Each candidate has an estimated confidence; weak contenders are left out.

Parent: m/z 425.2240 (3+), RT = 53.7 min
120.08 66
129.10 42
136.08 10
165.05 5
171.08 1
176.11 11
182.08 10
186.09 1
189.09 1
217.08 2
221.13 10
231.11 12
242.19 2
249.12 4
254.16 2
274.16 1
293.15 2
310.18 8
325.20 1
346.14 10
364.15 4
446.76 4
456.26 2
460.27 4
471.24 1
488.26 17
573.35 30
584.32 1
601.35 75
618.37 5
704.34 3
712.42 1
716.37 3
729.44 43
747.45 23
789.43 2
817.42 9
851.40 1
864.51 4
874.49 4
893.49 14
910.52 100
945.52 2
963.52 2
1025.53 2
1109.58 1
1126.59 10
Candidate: FTDPRAYLKY
Confidence: 99%
Mods: none
Elemental formula: C61H88N14O16
Monoisotopic mass: 1272.6503 Da
Matched intensity: 71%
Protein match: 1-acyl-sn-glycerol-3-phosphate acyltransferase delta (AGPAT4, Q9NRZ5)
Measured neutral mass: 1272.650 Da
Residues the ladder does not order: P4-Y7
Fragment annotation:
* 182.08 = y1
* 310.18 = y2
* 910.52 = y7
* 1126.59 = y9
* 249.12 = b2
* 364.15 = b3
* 851.40 = b7
* 293.15 = y2-NH3
* 893.49 = y7-NH3
* 231.11 = b2-H2O
* 346.14 = b3-H2O
* 221.13 = a2
* 189.09 = int TD-CO
* 217.08 = int TD
* 242.19 = int LK
* 254.16 = int PR
* 325.20 = int PRA
* 488.26 = int PRAY
* 601.35 = int PRAYL
* 729.44 = int PRAYLK
* 120.08 = F immonium
* 136.08 = Y immonium

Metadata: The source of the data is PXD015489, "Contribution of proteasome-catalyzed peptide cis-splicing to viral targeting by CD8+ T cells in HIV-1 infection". Sample origin: Homo sapiens. Sample details: strain: C8166; material: T cell line cells; treatment: uninfected; extract: HLA class I-bound peptides (W6/32 immunoprecipitation). Undigested sample; no protease applied. The instrument was Orbitrap Fusion Lumos.